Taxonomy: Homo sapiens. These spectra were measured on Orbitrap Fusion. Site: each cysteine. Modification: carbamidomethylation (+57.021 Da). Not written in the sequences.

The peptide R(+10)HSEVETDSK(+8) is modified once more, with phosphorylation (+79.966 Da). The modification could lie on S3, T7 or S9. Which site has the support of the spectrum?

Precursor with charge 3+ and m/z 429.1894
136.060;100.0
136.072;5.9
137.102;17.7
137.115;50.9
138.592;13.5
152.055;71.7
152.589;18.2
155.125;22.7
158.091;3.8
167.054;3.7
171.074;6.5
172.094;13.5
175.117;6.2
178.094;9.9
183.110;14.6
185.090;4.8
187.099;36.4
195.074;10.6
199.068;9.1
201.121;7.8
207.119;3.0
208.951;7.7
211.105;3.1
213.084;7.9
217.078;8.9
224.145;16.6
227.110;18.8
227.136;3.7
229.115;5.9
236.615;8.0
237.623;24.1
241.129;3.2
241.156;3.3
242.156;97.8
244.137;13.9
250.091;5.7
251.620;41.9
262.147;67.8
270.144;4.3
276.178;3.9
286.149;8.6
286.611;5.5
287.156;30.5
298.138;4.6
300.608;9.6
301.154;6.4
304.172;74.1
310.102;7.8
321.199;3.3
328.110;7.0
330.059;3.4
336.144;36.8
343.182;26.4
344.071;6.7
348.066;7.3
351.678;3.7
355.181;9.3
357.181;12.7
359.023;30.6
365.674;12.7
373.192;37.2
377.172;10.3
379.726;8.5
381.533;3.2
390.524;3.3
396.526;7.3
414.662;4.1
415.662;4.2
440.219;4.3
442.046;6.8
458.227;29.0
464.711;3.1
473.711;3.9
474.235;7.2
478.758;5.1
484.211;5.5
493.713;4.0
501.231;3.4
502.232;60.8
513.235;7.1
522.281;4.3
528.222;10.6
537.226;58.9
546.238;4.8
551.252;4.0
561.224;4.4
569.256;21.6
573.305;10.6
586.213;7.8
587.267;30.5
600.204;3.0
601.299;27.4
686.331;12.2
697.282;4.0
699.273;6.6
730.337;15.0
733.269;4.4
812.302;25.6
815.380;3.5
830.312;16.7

S3 carries the modification: R(+10)HS(ph)EVETDSK(+8). A fit to y4 at 458.227, y5 at 587.267 and y6 at 686.331 is obtained with S3 and not with T7. Putting the modification on S3 matches y2 at 242.156, y4 at 458.227 and y5 at 587.267; putting it on S9 does not.

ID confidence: 99%
Peak annotations:
ion	m/z
y2	242.156
b2	304.172
b4-H3PO4	502.232
y1-H2O	137.115
b4-H3PO4^2	251.620
b3-H3PO4	373.192
b3-H3PO4^2	187.099
y5	587.267
y4	458.227
b5-H3PO4	601.299
y1	155.125
y5-H2O	569.256
b2^2	152.589
y2-H2O	224.145
b6-H3PO4	730.337
y3	357.181
b6-H3PO4^2	365.674
y6	686.331
b4^2	300.608
int(TD-H2O)	199.068
int(TD)	217.078
int(EV-CO)	201.121
precursor-H3PO4^3	396.526
b5	699.273
b5-H3PO4^2	301.154
int(EV)	229.115
y4-H2O	440.219
b6^2	414.662
a2	276.178
b8-H3PO4^2	473.711
y7	815.380
int(EV-H2O)	211.105
b4	600.204